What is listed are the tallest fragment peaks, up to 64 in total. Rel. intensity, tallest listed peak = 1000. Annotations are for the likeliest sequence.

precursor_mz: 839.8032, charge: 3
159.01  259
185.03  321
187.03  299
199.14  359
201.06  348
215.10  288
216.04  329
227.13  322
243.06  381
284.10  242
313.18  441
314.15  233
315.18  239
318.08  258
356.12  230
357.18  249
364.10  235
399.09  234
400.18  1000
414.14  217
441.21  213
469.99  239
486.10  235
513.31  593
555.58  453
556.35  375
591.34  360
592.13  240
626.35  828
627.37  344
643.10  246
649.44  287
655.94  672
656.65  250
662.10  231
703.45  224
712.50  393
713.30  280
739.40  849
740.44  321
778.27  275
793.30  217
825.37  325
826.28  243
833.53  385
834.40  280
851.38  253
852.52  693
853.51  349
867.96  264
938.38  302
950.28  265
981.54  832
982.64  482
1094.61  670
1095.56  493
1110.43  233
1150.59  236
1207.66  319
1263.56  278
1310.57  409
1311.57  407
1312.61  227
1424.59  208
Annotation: 185.03 = y1; 313.18 = y3; 400.18 = y4; 513.31 = y5; 626.35 = y6; 739.40 = y7; 852.52 = y8; 981.54 = y9; 1094.61 = y10; 1207.66 = y11; 199.14 = b2; 825.37 = b8; 938.38 = b9; 469.99 = b9^2+; 1110.43 = b11; 1310.57 = b13; 655.94 = b13^2+; 712.50 = b14^2+; 833.53 = b16^2+; 703.45 = b14-H2O^2+; 284.10 = a3; 591.34 = b12^2+ or b6; 627.37 = y6 13C; 740.44 = y7 13C; 853.51 = y8 13C; 982.64 = y9 13C; 1095.56 = y10 13C; 1311.57 = b13 13C
Likeliest peptide: TPLHAAAYLGDAEIIELLILSGAR(+10.01)
Posterior probability: 0.99
PTMs: a heavy SILAC label on R24 | Molecular formula: C108[13C]6H187N25[15N]4O34 | Theoretical neutral mass: 2516.3878 Da | Bond coverage: 14 of 23 | Order not shown by the fragments: T1-P2, L3-Y8, G10-D11, A12-E13, G22-A23

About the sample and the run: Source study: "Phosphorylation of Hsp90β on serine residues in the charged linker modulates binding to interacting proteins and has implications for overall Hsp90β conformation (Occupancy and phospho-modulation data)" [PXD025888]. organism=Homo sapiens. Note that the instrument was Orbitrap Fusion. Fragment masses are of low resolution, good to about 0.5 m/z.